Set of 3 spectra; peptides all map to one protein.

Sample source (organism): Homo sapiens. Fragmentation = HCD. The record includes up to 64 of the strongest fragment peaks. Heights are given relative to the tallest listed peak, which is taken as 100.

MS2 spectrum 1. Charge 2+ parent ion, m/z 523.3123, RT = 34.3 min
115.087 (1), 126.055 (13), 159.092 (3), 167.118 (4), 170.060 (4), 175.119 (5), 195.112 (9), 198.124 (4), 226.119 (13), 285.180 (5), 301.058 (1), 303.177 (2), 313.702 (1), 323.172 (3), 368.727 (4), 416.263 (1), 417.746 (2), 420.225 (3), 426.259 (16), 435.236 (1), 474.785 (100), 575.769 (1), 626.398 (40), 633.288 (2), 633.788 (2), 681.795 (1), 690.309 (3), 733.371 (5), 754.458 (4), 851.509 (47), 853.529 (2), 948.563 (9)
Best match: PPPQPLLQR
ID confidence: very high, 99%
Could also be: nothing close
Fragment matches: 474.79 (y8(2+)), 851.51 (y7), 626.40 (y5), 426.26 (y7(2+)), 226.12 (int. PQ), 948.56 (y8), 195.11 (b2), 175.12 (y1), 167.12 (a2), 198.12 (int. PQ-28), 754.46 (y6), 420.23 (b4), 323.17 (int. PPQ), 417.75 (y7-17(2+)), 303.18 (y2), 416.26 (y3), 313.70 (y5(2+))

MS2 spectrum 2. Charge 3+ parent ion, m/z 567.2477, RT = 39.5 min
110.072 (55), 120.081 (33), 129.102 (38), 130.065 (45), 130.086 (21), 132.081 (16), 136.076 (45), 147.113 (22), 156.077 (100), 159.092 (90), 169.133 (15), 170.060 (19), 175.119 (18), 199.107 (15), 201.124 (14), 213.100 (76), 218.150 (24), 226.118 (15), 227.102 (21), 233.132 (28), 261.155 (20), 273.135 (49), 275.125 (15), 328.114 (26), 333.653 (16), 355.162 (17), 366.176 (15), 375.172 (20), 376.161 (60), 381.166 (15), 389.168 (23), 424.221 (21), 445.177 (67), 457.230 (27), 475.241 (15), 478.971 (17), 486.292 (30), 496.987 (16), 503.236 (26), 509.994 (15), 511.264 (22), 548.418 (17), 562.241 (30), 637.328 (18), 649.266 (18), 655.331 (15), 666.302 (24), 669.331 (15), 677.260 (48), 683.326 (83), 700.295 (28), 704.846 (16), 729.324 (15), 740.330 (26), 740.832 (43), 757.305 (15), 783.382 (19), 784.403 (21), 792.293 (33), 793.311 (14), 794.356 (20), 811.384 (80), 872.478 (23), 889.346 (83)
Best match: NWRPEQPDDWYGH
ID confidence: very high, 99%
Could also be: nothing close
Fragment matches: 156.08 (y1), 159.09 (immonium W), 889.35 (y7), 683.33 (b5), 811.38 (b6), 213.10 (y2), 445.18 (y7(2+)), 376.16 (y3), 110.07 (immonium H), 273.14 (a2), 677.26 (int. PDDWY), 136.08 (immonium Y), 792.29 (y6), 562.24 (y4), 457.23 (b3), 328.11 (int. PDD), 666.30 (b5-17), 511.26 (int. RPEQ), 227.10 (int. PE), 794.36 (b6-17), 355.16 (int. PEQ), 333.65 (b5-17(2+)), 655.33 (a5), 226.12 (int. QP), 199.11 (int. PE-28)

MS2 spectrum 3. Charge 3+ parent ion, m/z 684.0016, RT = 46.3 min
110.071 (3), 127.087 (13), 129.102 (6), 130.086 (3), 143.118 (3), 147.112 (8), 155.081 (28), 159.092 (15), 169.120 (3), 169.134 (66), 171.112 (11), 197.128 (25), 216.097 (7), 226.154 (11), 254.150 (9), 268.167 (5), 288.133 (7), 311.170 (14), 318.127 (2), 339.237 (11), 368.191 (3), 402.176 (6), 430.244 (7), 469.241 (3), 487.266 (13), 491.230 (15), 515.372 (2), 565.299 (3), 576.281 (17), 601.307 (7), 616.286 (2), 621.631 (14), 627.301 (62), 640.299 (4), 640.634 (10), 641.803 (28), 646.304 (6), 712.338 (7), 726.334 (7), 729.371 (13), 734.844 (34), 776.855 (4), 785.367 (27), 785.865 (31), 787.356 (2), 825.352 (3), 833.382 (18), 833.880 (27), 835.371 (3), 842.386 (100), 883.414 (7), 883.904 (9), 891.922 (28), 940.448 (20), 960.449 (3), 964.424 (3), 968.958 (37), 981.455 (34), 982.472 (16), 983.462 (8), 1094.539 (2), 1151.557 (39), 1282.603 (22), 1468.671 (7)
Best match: IGPVNTWMGLHDQNGPWK
ID confidence: very high, 99%
Could also be: nothing close
Fragment matches: 842.39 (y14(2+)), 169.13 (int. PV-28), 627.30 (y16(3+)), 1151.56 (y10), 968.96 (y17(2+)), 734.84 (y12(2+)), 981.46 (y8), 785.87 (y13(2+) M+1), 155.08 (int. GP), 641.80 (y11(2+)), 891.92 (y15(2+)), 785.37 (y13(2+)), 833.88 (y14-17(2+)), 197.13 (int. PV), 1282.60 (y11), 940.45 (y16(2+)), 833.38 (y14-18(2+)), 576.28 (y10(2+)), 159.09 (immonium W), 491.23 (y8(2+)), 311.17 (int. PVN), 487.27 (y4), 127.09 (int. GP-28), 729.37 (y6), 171.11 (b2), 254.15 (int. GPV), 147.11 (y1), 883.41 (y15-17(2+)), 601.31 (y5), 712.34 (y6-17), 430.24 (y3), 216.10 (int. NT), 726.33 (y12-17(2+)), 1468.67 (y12), 288.13 (int. TW), 646.30 (y17(3+)), 402.18 (int. NTW), 129.10 (y1-18), 268.17 (b3), 776.86 (y13-17(2+)), 143.12 (a2), 960.45 (y17-17(2+)), 110.07 (immonium H), 964.42 (y8-17), 130.09 (y1-17), 368.19 (int. GPVN), 565.30 (b6-17), 318.13 (int. WM), 1094.54 (y9)

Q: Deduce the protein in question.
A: Asialoglycoprotein receptor 1 (ASGR1, P07306).

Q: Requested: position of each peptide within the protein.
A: PPPQPLLQR (26-34), IGPVNTWMGLHDQNGPWK (205-222), NWRPEQPDDWYGH (235-247).

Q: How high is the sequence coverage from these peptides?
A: That is 40 of 291 residues, so 14%.